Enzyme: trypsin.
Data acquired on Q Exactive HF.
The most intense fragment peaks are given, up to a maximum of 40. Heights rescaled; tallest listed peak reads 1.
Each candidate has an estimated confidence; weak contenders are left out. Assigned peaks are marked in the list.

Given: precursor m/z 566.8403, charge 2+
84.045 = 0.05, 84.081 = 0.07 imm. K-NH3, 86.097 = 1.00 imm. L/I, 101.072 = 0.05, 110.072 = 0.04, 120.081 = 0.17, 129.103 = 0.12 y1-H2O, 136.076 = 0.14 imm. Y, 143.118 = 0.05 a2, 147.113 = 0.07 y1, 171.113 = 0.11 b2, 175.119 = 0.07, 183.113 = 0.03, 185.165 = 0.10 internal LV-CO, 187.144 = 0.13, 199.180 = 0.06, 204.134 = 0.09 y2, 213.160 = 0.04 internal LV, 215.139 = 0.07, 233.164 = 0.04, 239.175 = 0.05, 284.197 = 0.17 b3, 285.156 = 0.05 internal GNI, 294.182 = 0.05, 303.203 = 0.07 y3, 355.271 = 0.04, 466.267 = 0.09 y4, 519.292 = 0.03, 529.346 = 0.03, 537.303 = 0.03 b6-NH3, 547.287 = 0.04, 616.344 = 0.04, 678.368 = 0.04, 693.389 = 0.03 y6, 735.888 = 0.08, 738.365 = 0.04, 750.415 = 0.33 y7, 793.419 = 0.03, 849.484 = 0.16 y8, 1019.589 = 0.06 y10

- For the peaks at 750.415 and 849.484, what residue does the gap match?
  The peaks are 99.069 apart, matching valine (V) with residue mass 99.068.

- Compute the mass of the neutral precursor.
  Applying (m/z − 1.00728) × 2 yields 1131.666 Da.

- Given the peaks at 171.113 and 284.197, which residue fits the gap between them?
  The gap amounts to 113.084; the matching residue is leucine or isoleucine (L/I) at residue mass 113.084.

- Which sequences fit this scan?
  LGLVGNIYVGK (99%)

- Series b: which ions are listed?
  b2 and b3.

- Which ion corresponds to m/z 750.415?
  The peak at m/z 750.415 is the ion y7, which here means the last 7 residues (GNIYVGK), charge 1+.

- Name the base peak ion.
  That peak, m/z 86.097, is imm. L/I: the immonium ion of leucine or isoleucine.